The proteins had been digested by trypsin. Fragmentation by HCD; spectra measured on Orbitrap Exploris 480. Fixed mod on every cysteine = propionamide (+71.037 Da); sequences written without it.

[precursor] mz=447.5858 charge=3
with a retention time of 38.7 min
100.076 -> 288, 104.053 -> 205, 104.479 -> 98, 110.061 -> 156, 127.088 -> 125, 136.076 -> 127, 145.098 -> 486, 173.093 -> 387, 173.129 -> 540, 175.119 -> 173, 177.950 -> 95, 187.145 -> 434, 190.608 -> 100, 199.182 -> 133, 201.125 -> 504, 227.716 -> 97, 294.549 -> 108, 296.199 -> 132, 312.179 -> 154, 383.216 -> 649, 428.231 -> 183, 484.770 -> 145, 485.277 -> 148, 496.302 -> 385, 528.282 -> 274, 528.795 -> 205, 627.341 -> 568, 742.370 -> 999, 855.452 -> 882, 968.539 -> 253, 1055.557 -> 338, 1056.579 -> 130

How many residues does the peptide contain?
It contains 12 residues.

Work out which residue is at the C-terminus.
Arginine, i.e. R.

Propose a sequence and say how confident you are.
ATISLLDMIAHR [very strong]

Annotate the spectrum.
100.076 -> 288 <?>, 104.053 -> 205 <imm M>, 104.479 -> 98 <?>, 110.061 -> 156 <?>, 127.088 -> 125 <?>, 136.076 -> 127 <?>, 145.098 -> 486 <a2+>, 173.093 -> 387 <b2+>, 173.129 -> 540 <IS-CO internal>, 175.119 -> 173 <y1+>, 177.950 -> 95 <?>, 187.145 -> 434 <?>, 190.608 -> 100 <?>, 199.182 -> 133 <?>, 201.125 -> 504 <IS internal>, 227.716 -> 97 <?>, 294.549 -> 108 <?>, 296.199 -> 132 <?>, 312.179 -> 154 <y2+>, 383.216 -> 649 <y3+>, 428.231 -> 183 <y7++>, 484.770 -> 145 <y8++>, 485.277 -> 148 <y8++ 13C>, 496.302 -> 385 <y4+>, 528.282 -> 274 <y9++>, 528.795 -> 205 <?>, 627.341 -> 568 <y5+>, 742.370 -> 999 <y6+>, 855.452 -> 882 <y7+>, 968.539 -> 253 <y8+>, 1055.557 -> 338 <y9+>, 1056.579 -> 130 <?>

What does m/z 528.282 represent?
The peak at m/z 528.282 belongs to y9++, i.e. the last 9 residues (SLLDMIAHR), charge 2+.

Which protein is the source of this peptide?
Aldehyde:ferredoxin oxidoreductase (SAMN02745219_01158, A0A1M6EA87, Desulfofundulus thermosubterraneus), residues 382 to 393.

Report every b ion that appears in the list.
b2.

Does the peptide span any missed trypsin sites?
The peptide contains none.